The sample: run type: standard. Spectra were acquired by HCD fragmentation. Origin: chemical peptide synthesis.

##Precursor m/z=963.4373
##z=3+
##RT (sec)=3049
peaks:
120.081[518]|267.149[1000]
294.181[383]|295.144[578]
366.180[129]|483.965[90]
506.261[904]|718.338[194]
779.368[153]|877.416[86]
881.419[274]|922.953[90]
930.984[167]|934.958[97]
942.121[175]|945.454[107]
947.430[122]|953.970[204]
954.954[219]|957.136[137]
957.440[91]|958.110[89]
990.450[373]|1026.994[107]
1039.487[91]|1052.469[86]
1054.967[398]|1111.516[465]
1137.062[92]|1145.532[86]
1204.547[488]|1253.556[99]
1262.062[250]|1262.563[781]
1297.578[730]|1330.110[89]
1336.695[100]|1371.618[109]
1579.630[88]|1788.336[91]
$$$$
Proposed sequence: FFADGELESMGFSARYNFTPDPDFK
Match probability: 0.99
Calculated mass: 2887.2799 Da; Mass error: +3.5 ppm; Matched intensity: 68%; Cleavages seen: 11 of 24; Measured neutral mass: 2887.290 Da; Order taken from the database: G5-E6, S9-M10, G11-F12, S13-T19, P20-D21, P22-D23, F24-K25
Identified fragments: a2 267.149, y4 506.261, y23^2 1297.578, b2 295.144, imm(F) 120.081, y21^2 1204.547, y19^2 1111.516, y18^2 1054.967, y2 294.181, y17^2 990.450, y15^2 881.419, y22^2 1262.062, y6 718.338, y13^2 779.368, b3 366.180, y22-NH3^2 1253.556, parent-H2O^3 957.440